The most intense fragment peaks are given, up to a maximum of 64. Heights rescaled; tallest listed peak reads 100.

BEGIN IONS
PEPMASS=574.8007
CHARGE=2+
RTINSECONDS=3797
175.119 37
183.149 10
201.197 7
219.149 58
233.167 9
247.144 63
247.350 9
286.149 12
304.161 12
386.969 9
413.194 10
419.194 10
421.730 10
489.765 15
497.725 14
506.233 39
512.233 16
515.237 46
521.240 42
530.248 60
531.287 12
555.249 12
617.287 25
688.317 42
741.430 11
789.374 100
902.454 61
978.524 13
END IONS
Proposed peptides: {"VFITASPEER": "99%"}
PTMs: none | Elemental formula: C51H81N13O17 | Calculated mass: 1147.5873 Da | Share of listed intensity explained: 61% | Protein: Cytidylate kinase (cmk, O67907) | Organism: Aquifex aeolicus | Order not fixed by the main ion series: V1-F2, P7-E8
Fragment matches: 175.119 is y1; 219.149 is a2; 247.144 is b2; 286.149 is y2-H2O; 304.161 is y2; 530.248 is y4; 617.287 is y5; 688.317 is y6; 789.374 is y7; 902.454 is y8

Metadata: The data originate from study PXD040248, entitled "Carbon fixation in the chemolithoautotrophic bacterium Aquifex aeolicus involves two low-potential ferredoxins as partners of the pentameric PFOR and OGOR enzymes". The sample under study is from Aquifex aeolicus. Sample conditions: strain: VF5; material: cells; medium: SME mineral medium with H2/CO2 and thiosulfate; time: late exponential phase; extract: soluble fraction. The digest was prepared with trypsin. The fragmentation method was HCD, and the measurements were made on Q Exactive.